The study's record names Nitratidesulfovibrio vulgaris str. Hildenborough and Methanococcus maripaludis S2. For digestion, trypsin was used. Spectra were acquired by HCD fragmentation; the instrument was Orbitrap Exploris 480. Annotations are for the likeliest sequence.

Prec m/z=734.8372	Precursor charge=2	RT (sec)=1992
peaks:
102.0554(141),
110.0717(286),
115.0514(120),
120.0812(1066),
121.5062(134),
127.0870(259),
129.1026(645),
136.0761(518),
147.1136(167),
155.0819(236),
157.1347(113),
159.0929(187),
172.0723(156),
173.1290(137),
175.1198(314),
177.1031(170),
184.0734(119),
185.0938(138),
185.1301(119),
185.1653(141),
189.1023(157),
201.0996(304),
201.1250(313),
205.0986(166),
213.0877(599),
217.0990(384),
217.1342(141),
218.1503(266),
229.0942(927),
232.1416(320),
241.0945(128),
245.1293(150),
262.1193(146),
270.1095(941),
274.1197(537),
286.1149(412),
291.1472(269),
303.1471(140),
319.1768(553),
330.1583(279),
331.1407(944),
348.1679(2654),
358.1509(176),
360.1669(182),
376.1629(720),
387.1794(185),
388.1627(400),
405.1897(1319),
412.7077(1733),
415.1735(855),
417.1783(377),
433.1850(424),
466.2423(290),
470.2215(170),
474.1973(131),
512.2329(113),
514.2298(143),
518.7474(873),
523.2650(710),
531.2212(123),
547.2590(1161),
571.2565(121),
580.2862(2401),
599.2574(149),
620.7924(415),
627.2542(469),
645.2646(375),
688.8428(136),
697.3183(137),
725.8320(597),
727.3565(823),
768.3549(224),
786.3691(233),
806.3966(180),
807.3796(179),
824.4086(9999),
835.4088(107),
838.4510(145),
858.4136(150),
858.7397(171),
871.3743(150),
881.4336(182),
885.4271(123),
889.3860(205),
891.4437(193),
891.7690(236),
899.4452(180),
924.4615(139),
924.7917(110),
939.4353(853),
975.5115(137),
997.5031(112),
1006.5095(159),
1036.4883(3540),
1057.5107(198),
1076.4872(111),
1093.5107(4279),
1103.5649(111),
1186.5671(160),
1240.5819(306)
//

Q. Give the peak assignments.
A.
y(1)	175.1198
y(2)	232.1416
y(3)	319.1768
y(4)	466.2423
y(5)	523.2650
y(6)	580.2862
y(7)	727.3565
y(8)	824.4086
y(8) 2+	412.7077
y(9)	939.4353
y(9) 2+	470.2215
y(10)	1036.4883
y(10) 2+	518.7474
y(11)	1093.5107
y(11) 2+	547.2590
y(12)	1240.5819
y(12) 2+	620.7924
b(2)	115.0514
b(3)	172.0723
b(4)	229.0942
b(5)	376.1629
b(6)	433.1850
b(8)	645.2646
b(10)	889.3860
y(8)-H2O	806.3966
y(8)-NH3	807.3796
y(11)-NH3	1076.4872
y(15)-H2O 2+	697.3183
b(5)-H2O	358.1509
b(6)-H2O	415.1735
b(7)-H2O	512.2329
b(8)-H2O	627.2542
b(10)-H2O	871.3743
a(4)	201.0996
a(5)	348.1679
a(6)	405.1897
p-H2O 2+	725.8320
internal-GP-CO	127.0870
internal-GP	155.0819
internal-GF-CO	177.1031
internal-PD-CO	185.0938
internal-GF	205.0986
internal-PD	213.0877
internal-PF-CO	217.1342
internal-PF	245.1293
internal-GGF	262.1193
internal-GPD	270.1095
internal-FGPD	417.1783
internal-PDPFG	514.2298
internal-PDPFGG	571.2565
Imm-F	120.0812

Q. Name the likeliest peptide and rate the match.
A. GGGGFGPDPFGGFSGR
Posterior probability: 99%
Likely co-fragmented peptide: EVGGKDEAIVVISRDTSSGTYESWQHFVMKDAK, 5+, precursor 734.77. Ions: y(1) 147.1136, y(2) 218.1503, b(8) 786.3691, y(7) 838.4510, b(9) 899.4452, y(8) 975.5115, y(9) 1103.5649